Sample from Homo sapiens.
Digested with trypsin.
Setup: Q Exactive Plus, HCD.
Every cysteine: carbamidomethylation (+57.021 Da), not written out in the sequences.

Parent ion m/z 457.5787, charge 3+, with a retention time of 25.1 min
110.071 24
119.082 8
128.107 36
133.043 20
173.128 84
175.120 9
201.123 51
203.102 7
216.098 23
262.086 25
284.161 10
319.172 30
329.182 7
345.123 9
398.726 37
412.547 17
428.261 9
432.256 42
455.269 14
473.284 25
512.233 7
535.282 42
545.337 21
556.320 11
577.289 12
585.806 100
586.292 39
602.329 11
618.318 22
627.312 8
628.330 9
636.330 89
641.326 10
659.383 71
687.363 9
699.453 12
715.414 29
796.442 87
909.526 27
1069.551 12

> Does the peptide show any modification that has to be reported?
Negative.

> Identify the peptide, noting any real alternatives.
VTTCIHNILSGR
Confidence: 0.99

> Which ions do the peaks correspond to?
585.806 [y10²⁺]; 636.330 [y11²⁺]; 796.442 [y7]; 173.128 [a2]; 659.383 [y6]; 201.123 [b2]; 535.282 [y9²⁺]; 432.256 [y4]; 398.726 [y7²⁺]; 319.172 [y3]; 909.526 [y8]; 262.086 [int. TC]; 110.071 [imm(H)]; 545.337 [y5]; 133.043 [imm(C(cam))]; 455.269 [y8²⁺]; 577.289 [y10-NH3²⁺]; 1069.551 [y9]; 284.161 [b3-H2O]; 175.120 [y1]; 203.102 [int. TT]

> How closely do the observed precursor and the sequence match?
That is an error of +0.5 ppm, since the calculated m/z is 457.5785.

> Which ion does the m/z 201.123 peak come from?
m/z 201.123 is identified as b2, representing the first 2 residues (VT), charge 1+.